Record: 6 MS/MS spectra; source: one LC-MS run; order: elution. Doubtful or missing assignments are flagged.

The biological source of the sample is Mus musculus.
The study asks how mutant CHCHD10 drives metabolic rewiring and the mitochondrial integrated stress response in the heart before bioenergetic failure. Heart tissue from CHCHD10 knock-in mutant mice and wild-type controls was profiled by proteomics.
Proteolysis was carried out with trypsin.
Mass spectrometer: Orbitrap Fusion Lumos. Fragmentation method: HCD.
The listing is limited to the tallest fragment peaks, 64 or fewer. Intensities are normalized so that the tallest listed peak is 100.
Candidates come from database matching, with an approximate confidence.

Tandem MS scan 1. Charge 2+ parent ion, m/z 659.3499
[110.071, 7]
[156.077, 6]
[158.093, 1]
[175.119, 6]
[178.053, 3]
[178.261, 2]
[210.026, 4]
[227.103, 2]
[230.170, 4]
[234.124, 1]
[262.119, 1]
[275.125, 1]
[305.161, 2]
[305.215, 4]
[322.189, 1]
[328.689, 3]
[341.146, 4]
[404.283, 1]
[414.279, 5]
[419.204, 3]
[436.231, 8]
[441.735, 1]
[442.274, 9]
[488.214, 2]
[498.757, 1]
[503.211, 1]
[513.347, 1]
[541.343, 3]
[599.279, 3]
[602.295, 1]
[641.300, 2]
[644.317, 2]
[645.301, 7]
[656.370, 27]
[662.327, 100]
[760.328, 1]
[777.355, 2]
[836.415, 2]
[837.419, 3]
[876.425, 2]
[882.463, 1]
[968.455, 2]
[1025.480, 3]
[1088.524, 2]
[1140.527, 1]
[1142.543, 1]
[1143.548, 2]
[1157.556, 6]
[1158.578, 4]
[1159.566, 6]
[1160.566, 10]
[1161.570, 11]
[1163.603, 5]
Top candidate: (tmtpro)-HVDPENFR
P(correct): 0.99
Modifications: a TMTpro tag on the N-terminus
Calculated mass: 1316.6798 Da
Error: +4.1 ppm
Intensity explained: 70%
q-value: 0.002
Measured neutral mass: 1316.685 Da
Peak labels: {"110.071": "H immonium", "158.093": "y1-NH3", "175.119": "y1", "227.103": "int PE", "234.124": "int NF-CO", "262.119": "int NF", "305.161": "y2-NH3", "305.215": "tag ion", "322.189": "y2", "341.146": "int PEN", "414.279": "a1", "419.204": "y3-NH3", "436.231": "y3", "441.735": "b5²⁺", "442.274": "b1", "488.214": "int PENF", "498.757": "b6²⁺", "513.347": "a2", "541.343": "b2", "644.317": "y5-H2O", "645.301": "y5-NH3", "656.370": "b3", "662.327": "y5", "760.328": "y6-NH3", "777.355": "y6", "876.425": "y7", "882.463": "b5"}

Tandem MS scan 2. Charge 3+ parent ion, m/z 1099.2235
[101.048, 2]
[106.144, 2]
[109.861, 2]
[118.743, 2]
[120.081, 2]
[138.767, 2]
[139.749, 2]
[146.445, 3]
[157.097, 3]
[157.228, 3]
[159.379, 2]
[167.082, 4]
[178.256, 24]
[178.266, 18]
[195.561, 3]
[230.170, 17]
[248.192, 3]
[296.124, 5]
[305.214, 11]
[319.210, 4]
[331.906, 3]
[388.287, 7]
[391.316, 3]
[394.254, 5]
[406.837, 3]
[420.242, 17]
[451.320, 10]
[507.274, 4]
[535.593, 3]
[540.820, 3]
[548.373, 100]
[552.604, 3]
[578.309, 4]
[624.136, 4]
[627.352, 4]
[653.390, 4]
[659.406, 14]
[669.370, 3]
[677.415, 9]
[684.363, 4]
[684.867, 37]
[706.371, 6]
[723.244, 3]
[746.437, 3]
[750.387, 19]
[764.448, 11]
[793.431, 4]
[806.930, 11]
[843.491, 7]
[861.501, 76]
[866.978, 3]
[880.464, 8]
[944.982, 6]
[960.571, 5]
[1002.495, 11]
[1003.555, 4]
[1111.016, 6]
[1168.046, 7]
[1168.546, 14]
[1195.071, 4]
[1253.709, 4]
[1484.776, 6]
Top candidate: (tmtpro)-DSAQK(tmtpro)DDMIFEDC(cam)GNVPSEPK(tmtpro) with an M+1 precursor
P(correct): 0.98
Modifications: a TMTpro tag on the N-terminus, a TMTpro tag on K5, carbamidomethylation on C13 and a TMTpro tag on K21
Calculated mass: 3293.6366 Da
Intensity explained: 70%
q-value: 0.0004
Organism: Mus musculus
Measured neutral mass: 3294.649 Da (M+1 peak)
Peak labels: {"120.081": "F immonium", "305.214": "tag ion", "420.242": "b1", "451.320": "y1", "507.274": "b2", "548.373": "y2", "578.309": "b3", "627.352": "b6²⁺", "659.406": "y3-H2O", "677.415": "y3", "684.867": "b7²⁺", "706.371": "b4", "746.437": "y4-H2O", "750.387": "b8²⁺", "764.448": "y4", "806.930": "b9²⁺", "843.491": "y5-H2O", "861.501": "y5", "880.464": "b10²⁺", "944.982": "b11²⁺", "960.571": "y6", "1002.495": "b12²⁺", "1111.016": "b14²⁺", "1168.046": "b15²⁺", "1168.546": "b15²⁺+i", "1253.709": "b6"}

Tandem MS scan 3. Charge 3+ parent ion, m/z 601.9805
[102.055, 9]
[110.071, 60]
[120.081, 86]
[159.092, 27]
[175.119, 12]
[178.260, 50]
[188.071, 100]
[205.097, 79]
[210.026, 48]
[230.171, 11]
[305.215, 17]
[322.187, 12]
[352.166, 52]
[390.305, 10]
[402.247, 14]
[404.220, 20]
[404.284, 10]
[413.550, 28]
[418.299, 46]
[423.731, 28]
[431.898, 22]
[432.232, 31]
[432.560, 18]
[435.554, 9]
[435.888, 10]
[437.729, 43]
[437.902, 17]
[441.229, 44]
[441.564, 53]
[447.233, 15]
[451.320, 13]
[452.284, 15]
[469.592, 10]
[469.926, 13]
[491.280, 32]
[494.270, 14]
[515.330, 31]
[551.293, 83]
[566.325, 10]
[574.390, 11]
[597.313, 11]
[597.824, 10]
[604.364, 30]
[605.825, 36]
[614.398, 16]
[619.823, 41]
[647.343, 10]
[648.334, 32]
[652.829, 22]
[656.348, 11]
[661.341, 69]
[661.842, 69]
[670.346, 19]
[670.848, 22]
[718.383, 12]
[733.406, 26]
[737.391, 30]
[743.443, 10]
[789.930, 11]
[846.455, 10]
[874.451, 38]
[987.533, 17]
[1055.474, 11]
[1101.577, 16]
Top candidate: (tmtpro)-FNGGGHINHTIFW
P(correct): 0.99
Modifications: a TMTpro tag on the N-terminus
Calculated mass: 1802.9177 Da
Error: +1.1 ppm
Intensity explained: 45%
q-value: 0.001
Organism: Mus musculus
Measured neutral mass: 1802.920 Da
Peak labels: {"110.071": "H immonium", "120.081": "F immonium", "159.092": "W immonium", "205.097": "y1", "305.215": "tag ion", "352.166": "y2", "437.729": "b6²⁺", "452.284": "b1", "494.270": "b7²⁺", "551.293": "b8²⁺", "566.325": "b2", "619.823": "b9²⁺", "661.341": "b10-H2O²⁺", "661.842": "b10-H2O²⁺+i", "670.346": "b10²⁺", "670.848": "b10²⁺+i", "737.391": "b5", "846.455": "a6", "874.451": "b6", "987.533": "b7", "1101.577": "b8"}

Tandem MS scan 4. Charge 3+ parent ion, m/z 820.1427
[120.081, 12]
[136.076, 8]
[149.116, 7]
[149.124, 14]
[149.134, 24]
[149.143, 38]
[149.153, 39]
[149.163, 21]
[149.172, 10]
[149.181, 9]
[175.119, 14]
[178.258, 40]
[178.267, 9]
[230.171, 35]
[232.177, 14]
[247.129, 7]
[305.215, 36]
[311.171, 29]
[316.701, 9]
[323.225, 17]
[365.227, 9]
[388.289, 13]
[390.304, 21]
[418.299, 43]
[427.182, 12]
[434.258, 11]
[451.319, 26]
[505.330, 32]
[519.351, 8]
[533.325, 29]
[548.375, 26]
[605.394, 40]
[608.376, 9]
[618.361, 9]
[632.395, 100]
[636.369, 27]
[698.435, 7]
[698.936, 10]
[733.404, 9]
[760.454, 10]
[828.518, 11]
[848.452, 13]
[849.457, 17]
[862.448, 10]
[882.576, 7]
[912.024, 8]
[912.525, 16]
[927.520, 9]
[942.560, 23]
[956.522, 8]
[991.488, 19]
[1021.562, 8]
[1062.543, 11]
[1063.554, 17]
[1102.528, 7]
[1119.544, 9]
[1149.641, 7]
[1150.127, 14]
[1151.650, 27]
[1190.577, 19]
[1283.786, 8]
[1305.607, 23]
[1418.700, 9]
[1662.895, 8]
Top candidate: (tmtpro)-ISMPDVDLNMK(tmtpro)GPK(tmtpro) with an M+1 precursor
P(correct): 0.99
Modifications: a TMTpro tag on the N-terminus, a TMTpro tag on K11 and a TMTpro tag on K14
Calculated mass: 2456.3953 Da
Intensity explained: 32%
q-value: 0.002
Organism: Mus musculus
Measured neutral mass: 2457.406 Da (M+1 peak)
Peak labels: {"305.215": "tag ion", "390.304": "a1", "418.299": "b1", "427.182": "int PDVD", "451.319": "y1", "505.330": "b2", "519.351": "y4²⁺", "548.375": "y2", "605.394": "y3", "608.376": "a3", "618.361": "b3-H2O", "636.369": "b3", "698.435": "y7²⁺", "698.936": "y7²⁺+i", "848.452": "b5", "849.457": "b5+i", "1062.543": "b7", "1063.554": "b7+i"}

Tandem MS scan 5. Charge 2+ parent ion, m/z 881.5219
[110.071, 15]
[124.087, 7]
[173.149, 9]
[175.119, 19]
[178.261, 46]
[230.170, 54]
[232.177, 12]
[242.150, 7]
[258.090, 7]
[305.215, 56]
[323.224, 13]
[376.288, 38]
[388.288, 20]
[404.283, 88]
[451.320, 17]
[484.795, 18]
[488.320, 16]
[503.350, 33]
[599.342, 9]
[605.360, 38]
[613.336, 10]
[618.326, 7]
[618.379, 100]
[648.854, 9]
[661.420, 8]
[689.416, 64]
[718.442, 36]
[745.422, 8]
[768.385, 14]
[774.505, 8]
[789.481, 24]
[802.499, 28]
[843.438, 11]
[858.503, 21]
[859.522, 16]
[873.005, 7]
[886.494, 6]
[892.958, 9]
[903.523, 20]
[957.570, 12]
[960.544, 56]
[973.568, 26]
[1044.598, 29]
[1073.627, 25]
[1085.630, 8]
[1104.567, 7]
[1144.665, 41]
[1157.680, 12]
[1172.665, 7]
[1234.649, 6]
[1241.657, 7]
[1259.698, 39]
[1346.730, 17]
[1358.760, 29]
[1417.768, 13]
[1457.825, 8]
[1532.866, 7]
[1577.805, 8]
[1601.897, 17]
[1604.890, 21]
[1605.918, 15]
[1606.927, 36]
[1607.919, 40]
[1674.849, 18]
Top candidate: (tmtpro)-VVDALGNAID(-h2o)GK(tmtpro)
P(correct): 0.90
Modifications: a TMTpro tag on the N-terminus, dehydration on D10 and a TMTpro tag on K12
Calculated mass: 1761.0282 Da
Error: +0.6 ppm
Intensity explained: 59%
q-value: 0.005
Organism: Mus musculus
Measured neutral mass: 1761.029 Da
Peak labels: {"242.150": "int ALG", "305.215": "tag ion", "376.288": "a1", "404.283": "b1", "451.320": "y1", "503.350": "b2", "605.360": "y3", "618.379": "b3", "661.420": "a4", "689.416": "b4", "718.442": "y4", "774.505": "a5", "789.481": "y5", "802.499": "b5", "859.522": "b6", "873.005": "precursor-NH3²⁺", "886.494": "y6-NH3", "903.523": "y6", "960.544": "y7", "973.568": "b7", "1044.598": "b8", "1073.627": "y8", "1144.665": "y9", "1157.680": "b9", "1259.698": "y10", "1358.760": "y11"}

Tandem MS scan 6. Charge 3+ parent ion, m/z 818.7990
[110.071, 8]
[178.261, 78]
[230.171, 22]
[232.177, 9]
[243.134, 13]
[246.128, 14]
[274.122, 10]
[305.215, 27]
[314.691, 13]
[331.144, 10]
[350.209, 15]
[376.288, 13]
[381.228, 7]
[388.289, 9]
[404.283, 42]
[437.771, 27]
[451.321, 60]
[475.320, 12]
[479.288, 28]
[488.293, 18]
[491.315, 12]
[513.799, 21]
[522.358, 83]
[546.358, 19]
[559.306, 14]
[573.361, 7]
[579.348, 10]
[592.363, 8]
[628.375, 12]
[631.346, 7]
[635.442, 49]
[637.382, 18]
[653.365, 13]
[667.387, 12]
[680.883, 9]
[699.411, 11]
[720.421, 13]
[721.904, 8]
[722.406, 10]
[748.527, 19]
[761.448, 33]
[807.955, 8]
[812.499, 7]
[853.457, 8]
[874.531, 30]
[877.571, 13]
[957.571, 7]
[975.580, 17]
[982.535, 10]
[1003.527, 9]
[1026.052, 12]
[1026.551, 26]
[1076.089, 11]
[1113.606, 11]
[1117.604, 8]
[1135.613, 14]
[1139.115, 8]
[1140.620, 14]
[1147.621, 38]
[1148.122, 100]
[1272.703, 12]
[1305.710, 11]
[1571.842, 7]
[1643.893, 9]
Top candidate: unknown
Measured neutral mass: 2453.375 Da